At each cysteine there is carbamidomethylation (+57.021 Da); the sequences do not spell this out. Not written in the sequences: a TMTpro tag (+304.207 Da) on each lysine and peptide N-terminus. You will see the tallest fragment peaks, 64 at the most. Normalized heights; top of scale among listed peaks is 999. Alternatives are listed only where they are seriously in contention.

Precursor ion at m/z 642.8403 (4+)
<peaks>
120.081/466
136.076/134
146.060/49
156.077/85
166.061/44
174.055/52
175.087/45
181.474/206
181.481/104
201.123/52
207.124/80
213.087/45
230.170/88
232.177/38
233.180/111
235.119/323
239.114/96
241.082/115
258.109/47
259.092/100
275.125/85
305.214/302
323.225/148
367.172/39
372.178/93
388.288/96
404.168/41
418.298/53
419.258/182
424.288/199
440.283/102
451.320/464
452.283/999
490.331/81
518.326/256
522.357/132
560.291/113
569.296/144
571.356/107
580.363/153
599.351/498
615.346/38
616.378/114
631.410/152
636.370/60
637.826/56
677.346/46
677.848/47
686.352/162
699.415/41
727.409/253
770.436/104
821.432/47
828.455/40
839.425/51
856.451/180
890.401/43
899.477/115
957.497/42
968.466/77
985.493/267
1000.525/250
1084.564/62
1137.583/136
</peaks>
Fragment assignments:
452.283	b(1)
599.351	b(2)
120.081	imm(F)
451.320	y(1)
235.119	PH internal
305.214	cleaved tag
985.493	b(5)
727.409	b(3)
1000.525	y(5)
424.288	a(1)
856.451	b(4)
686.352	y(8)(2+)
580.363	y(2)
569.296	y(6)(2+)
1137.583	y(6)
241.082	EE-H2O internal
899.477	y(4)
560.291	y(6)-H2O(2+)
571.356	a(2)
770.436	y(3)
259.092	EE internal
239.114	HT internal
372.178	PHH internal
275.125	HH internal
207.124	PH-CO internal
968.466	b(5)-NH3
1084.564	b(6)
637.826	y(7)(2+)
839.425	b(4)-NH3
677.848	y(8)-H2O(2+) 13C
258.109	QE internal
677.346	y(8)-H2O(2+)
957.497	a(5)
699.415	a(3)
828.455	a(4)
Top candidate: FFQEEVIPHHTEW(kyn)EK
Confidence: 90%
Molecular formula: C107[13C]14H176N24[15N]4O33; Theoretical neutral mass: 2567.3306 Da; Precursor error: +0.6 ppm; Explained intensity: 71%; From protein: Long-chain specific acyl-CoA dehydrogenase, mitochondrial (Acadl, P51174); Position in protein: 67-81; Observed mass: 2567.332 Da

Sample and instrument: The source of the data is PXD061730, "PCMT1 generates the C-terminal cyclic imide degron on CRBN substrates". The study's record names Homo sapiens and Mus musculus. Sample details: run type: fraction series; material: hippocampus; tmt channels: wild type and Crbn knockout mice (4 each); fraction: 10. The sample was digested using trypsin. The spectra come from Orbitrap Eclipse, and fragmentation was by HCD.